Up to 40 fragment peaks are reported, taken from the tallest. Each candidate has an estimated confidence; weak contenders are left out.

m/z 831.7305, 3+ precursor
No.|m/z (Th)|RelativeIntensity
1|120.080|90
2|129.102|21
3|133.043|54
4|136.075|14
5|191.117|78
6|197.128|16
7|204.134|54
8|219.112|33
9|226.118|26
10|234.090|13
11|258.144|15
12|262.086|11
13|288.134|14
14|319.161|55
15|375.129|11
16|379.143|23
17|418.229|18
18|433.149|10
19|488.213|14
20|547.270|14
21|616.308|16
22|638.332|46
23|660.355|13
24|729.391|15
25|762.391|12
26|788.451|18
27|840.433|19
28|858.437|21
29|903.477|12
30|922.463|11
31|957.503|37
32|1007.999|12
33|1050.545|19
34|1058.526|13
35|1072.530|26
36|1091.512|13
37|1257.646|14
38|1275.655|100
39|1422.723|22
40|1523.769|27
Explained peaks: 204.13: y2 +GK, 319.16: y3 +N[Deamidated], 418.23: y4 +V, 547.27: y5 +E, 660.36: y6 +I, 788.45: y7 +K, 903.48: y8 +D, 1050.55: y9 +F, 1275.66: y11 +PQ, 638.33: y11++, 1422.72: y12 +F, 1523.77: y13 +T, 762.39: y13++, 840.43: y15++ +GV, 219.11: b2 +AF, 379.14: b3 +C[Carbamidomethyl], 129.10: y1-H2O, 1257.65: y11-H2O, 191.12: a2, 226.12: int(PQ), 234.09: int(C[Carbamidomethyl]T-CO), 258.14: int(GVT), 262.09: int(C[Carbamidomethyl]T), 433.15: int(C[Carbamidomethyl]TGN), 488.21: int(PQFD), 616.31: int(PQFDK), 729.39: int(PQFDKI), 120.08: imm(F), 133.04: imm(C(cam)), 136.08: imm(Y)
Rank 1: AFC[Carbamidomethyl]TGNYGVTFPQFDKIEVN[Deamidated]GK
Conf.: 99%
Mods: carbamidomethylation on C3 and deamidation on N20
Calculated monoisotopic mass: 2492.1682 Da
Precursor mass error: +0.6 ppm
Bond coverage: 14 of 21
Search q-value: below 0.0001
Neutral mass: 2492.170 Da
Order taken from the database: A1-F2, T4-Y7, G8-V9, P12-Q13, G21-K22

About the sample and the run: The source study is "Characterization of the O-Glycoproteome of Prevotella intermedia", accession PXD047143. Sample organism: Prevotella intermedia ATCC 25611 = DSM 20706. Conditions of this sample: strain: ATCC 25611. Proteins were digested with trypsin. Measurements were performed with Orbitrap Fusion Lumos as the instrument.